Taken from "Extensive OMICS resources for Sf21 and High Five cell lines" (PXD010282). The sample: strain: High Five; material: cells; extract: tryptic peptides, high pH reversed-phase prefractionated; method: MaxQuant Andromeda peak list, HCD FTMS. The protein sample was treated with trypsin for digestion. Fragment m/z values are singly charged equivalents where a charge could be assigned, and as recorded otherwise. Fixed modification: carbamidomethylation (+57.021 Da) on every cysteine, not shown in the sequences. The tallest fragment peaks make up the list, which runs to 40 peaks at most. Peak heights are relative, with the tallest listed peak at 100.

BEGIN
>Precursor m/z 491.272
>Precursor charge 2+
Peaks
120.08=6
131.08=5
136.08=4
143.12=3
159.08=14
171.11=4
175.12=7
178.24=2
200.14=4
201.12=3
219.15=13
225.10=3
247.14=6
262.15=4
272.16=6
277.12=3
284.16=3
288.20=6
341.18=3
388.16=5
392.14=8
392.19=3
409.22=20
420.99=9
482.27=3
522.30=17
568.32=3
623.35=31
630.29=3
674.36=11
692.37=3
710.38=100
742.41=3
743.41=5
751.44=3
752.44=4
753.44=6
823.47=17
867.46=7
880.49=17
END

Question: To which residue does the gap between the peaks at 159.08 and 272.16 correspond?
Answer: The observed gap, 113.08, agrees with the residue mass of leucine or isoleucine (L/I), 113.08.

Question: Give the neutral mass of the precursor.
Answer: The neutral mass is 980.529 Da, from (m/z − 1.00728) × 2.

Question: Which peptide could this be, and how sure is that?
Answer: TGLSTIFSR - 99%

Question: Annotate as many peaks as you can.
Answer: 175.12 y1, 262.15 y2, 409.22 y3, 522.30 y4, 623.35 y5, 710.38 y6, 823.47 y7, 880.49 y8, 159.08 b2, 272.16 b3, 392.19 y3-NH3, 692.37 y6-H2O, 341.18 b4-H2O, 131.08 a2, 482.27 precursor-H2O^2, 143.12 GL-CO internal, 171.11 GL internal, 201.12 LS internal, 120.08 imm. F

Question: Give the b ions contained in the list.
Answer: b2 and b3.

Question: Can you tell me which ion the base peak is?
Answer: The ion at m/z 710.38 is y6, corresponding to the last 6 residues (STIFSR), charge 1+.

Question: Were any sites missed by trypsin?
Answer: No.